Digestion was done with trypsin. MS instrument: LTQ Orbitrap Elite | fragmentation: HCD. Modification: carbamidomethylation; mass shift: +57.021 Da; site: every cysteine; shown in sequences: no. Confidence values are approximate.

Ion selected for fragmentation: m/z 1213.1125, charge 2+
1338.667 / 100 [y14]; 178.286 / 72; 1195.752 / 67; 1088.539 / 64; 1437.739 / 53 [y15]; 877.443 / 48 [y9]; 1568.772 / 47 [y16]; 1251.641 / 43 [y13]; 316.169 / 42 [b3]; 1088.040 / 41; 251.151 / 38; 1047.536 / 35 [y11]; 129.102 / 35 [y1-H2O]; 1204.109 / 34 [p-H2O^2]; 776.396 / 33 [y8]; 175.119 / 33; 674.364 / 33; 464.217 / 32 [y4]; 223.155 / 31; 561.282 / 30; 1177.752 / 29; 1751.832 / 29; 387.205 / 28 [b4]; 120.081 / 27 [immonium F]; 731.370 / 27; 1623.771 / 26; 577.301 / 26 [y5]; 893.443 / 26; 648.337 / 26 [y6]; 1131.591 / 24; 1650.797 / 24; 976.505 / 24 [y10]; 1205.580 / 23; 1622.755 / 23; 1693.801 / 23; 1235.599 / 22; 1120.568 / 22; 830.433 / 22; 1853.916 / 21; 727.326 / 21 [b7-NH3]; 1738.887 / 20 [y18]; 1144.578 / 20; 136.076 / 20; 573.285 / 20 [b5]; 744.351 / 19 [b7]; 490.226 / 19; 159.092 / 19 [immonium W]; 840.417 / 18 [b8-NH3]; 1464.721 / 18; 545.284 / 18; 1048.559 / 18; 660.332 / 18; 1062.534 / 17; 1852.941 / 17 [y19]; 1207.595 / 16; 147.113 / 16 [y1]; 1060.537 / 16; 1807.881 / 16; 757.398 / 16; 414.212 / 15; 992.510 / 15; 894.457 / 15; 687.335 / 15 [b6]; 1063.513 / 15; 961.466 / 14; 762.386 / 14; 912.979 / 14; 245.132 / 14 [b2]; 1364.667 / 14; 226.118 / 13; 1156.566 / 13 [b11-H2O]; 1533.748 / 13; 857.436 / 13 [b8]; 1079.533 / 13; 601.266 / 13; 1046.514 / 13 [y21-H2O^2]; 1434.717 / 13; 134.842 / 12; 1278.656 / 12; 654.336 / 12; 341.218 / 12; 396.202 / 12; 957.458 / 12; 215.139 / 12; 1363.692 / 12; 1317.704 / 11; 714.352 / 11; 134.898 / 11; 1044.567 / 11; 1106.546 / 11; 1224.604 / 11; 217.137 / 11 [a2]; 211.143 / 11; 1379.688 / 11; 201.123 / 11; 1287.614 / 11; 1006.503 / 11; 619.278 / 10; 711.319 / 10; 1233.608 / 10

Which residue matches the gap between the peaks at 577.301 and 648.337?
The interval measures 71.036 and matches alanine (A), residue mass 71.037.

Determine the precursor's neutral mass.
2424.210 Da = 2 × (m/z − 1.00728).

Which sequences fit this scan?
MLAAWNGLMVSGFAVTGAALGMEK (99%)

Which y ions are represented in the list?
y1, y4, y5, y6, y8, y9, y10, y11, y13, y14, y15, y16, y18 and y19.

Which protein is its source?
Spermatogenesis-associated protein 20 (Spata20, Q80YT5), residues 508 to 531.

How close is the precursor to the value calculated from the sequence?
Theoretical m/z = 1213.1075, thus error = +4.1 ppm.